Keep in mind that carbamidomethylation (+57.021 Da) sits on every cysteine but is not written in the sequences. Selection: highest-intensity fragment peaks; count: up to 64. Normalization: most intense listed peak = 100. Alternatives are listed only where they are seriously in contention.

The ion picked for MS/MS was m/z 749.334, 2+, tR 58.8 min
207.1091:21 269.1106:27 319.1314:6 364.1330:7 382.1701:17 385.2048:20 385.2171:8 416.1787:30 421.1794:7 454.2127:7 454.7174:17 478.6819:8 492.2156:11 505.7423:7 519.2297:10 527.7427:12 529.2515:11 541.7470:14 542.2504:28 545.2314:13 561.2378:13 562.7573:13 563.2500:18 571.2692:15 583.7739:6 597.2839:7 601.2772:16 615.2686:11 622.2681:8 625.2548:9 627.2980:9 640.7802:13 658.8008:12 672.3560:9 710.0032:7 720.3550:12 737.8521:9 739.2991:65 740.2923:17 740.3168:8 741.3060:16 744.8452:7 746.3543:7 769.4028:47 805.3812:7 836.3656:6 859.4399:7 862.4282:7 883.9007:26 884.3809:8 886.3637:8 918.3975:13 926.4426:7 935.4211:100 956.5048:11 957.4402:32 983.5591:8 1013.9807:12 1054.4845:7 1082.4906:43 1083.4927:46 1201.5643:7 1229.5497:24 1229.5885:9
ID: GSDVEHNPVFFSY
Conf.: 99%
Modifications: none
Explained intensity: 43%
Observed mass: 1496.653 Da
Peptide ends: one end was not made by the enzyme
Residues the ladder does not order: G1-E5
Peak annotations: 269.1106 [y(2)], 416.1787 [y(3)], 563.2500 [y(4)], 505.7423 [y(8)++], 625.2548 [b(6)], 739.2991 [b(7)], 836.3656 [b(8)], 935.4211 [b(9)], 1082.4906 [b(10)], 541.7470 [b(10)++], 1229.5497 [b(11)], 658.8008 [b(12)++], 545.2314 [y(4)-H2O], 918.3975 [b(9)-NH3], 1201.5643 [a(11)], 740.3168 [precursor-H2O++], 1083.4927 [b(10) M+1]

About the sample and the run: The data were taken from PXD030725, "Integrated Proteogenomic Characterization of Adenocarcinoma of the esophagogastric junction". The biological source of the sample is Homo sapiens. Recorded for this sample: material: esophagogastric junction tissue. The digesting enzyme was trypsin. The spectra were recorded on autoflex.